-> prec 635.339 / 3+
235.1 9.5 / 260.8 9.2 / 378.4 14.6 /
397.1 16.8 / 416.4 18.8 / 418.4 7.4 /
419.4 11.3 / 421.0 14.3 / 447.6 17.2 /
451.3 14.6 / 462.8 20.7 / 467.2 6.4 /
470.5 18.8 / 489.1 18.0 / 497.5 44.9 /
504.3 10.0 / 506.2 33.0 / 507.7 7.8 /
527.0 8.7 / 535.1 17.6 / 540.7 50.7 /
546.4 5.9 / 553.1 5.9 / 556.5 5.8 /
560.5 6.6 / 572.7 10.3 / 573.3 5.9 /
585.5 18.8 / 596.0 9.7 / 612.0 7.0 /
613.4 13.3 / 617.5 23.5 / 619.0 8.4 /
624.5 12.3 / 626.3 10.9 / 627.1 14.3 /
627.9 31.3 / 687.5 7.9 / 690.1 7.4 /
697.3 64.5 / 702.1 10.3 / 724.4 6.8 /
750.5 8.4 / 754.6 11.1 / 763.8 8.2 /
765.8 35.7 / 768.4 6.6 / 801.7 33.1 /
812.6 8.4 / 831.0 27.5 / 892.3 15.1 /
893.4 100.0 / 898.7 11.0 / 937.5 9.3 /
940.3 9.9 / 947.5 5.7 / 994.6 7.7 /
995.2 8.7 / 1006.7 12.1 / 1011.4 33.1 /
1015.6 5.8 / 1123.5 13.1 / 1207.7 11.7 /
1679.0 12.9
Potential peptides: {"REPNLSNEAPVPVEQPK": "probable"}
Modifications: none | Explained intensity: 29% | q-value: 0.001 | Species: Anaerotignum neopropionicum | Observed mass: 1902.995 Da | Order not shown by the fragments: R1-E8, P10-Q15, P16-K17
Explained peaks:
y_8++	447.6
b_9++	506.2
y_6 or b_6	697.3
b_15++	831.0
y_8	893.4
b_8	940.3
y_9-NH3	947.5
b_9-NH3	994.6
b_9	1011.4
y_11 or b_11	1207.7

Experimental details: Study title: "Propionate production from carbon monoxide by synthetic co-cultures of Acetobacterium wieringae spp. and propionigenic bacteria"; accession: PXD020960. Species listed for the study: Acetobacterium wieringae and Anaerotignum neopropionicum DSM 3847. Sample conditions: strain: Acetobacterium wieringae strain JM + Anaerotignum neopropionicum DSM 3847; material: cell pellet; treatment: carbon monoxide with 20 mM acetate; medium: basal medium with 1 mM formate, 0.1 g/L yeast extract, 20 mM acetate, CO/N2/CO2 (50:30:20) headspace; time: day 15; extract: SDS lysate, in-gel trypsin digest; fraction: gel slice 4. Enzyme used for proteolysis: trypsin. The measurements used LTQ Orbitrap as the mass spectrometer and CID for fragmentation. Expect fragment mass errors of up to 0.5 m/z.